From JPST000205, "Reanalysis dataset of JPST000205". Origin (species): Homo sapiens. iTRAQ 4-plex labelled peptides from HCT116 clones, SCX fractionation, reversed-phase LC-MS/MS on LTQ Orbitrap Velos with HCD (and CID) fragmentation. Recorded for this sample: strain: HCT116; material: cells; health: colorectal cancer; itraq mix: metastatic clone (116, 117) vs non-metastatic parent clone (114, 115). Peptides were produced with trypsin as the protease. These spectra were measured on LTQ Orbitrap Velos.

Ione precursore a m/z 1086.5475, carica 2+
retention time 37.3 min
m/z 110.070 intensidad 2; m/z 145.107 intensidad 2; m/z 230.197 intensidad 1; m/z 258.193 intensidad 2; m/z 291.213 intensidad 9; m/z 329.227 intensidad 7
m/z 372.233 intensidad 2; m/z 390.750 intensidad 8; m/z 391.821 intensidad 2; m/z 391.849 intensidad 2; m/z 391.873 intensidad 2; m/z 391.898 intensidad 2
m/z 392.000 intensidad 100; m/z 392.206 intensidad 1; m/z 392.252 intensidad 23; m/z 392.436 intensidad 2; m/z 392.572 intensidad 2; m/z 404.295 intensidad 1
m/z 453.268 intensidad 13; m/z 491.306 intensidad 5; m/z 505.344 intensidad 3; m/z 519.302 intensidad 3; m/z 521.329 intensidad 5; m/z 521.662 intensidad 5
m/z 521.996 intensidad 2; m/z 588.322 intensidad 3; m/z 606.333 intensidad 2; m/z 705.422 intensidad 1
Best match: (+144.10)-LNFSHGTHEYHAETIK(+144.10)
Estimated probability: 90%
PTMs: an iTRAQ 4-plex tag on the N-terminus and an iTRAQ 4-plex tag on K16
Molecular formula: C92[13C]6H146N26[15N]2O28
Share of listed intensity explained: 17%
Backbone bonds with an ion: 8 of 15
Protein match: Pyruvate kinase PKM (PKM, P14618)
Residues: 74-89
Species: Homo sapiens
Neutral mass: 2171.080 Da
Order not shown by the fragments: H5-H11, A12-E13
Ions assigned: y1 at 291.21, y2 at 404.30, y3 at 505.34, y5 at 705.42, b1 at 258.19, b2 at 372.23, b3 at 519.30, b4 at 606.33, b4-H2O at 588.32, a1 at 230.20, a3 at 491.31, imm H at 110.07, tag ion at 145.11